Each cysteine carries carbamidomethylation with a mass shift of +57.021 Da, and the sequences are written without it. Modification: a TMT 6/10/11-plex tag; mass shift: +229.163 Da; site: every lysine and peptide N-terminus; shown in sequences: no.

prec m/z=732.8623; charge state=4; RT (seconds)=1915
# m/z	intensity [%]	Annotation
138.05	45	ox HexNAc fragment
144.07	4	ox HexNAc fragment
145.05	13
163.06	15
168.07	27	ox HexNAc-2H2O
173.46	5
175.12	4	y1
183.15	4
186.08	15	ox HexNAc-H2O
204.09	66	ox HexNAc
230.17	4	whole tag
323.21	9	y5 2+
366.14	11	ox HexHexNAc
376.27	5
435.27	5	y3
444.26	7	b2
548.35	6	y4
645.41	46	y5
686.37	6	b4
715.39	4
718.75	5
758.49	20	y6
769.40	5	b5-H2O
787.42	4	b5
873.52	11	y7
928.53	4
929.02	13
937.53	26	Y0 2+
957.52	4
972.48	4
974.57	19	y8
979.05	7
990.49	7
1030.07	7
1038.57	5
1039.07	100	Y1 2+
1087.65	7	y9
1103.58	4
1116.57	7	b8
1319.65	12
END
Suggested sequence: VDN(+1054.37)QTLTDIPLFLR
Confidence: fairly high, 90%
Next best: none found
Chemical formula: C122[13C]4H207N22[15N]O55; Calculated mass: 2927.4212 Da; Precursor error: -0.4 ppm; Matched intensity: 80%; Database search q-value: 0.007; Protein match: Probable alpha/beta-glucosidase agdC (CTHT_0050770, G0SD45); Species: Chaetomium thermophilum; Order taken from the database: V1-D2, N3-Q4, F12-L13

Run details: Sample species: Thermochaetoides thermophila. Sample details: strain: CGMCC 3.17990; material: mycelium; medium: CCM medium; time: 3 days growth; temperature: 30, 50 and 55 °C mixed in one TMT set; fraction: 9. Enzyme: trypsin. Fragmentation by HCD; spectra measured on Q Exactive Plus.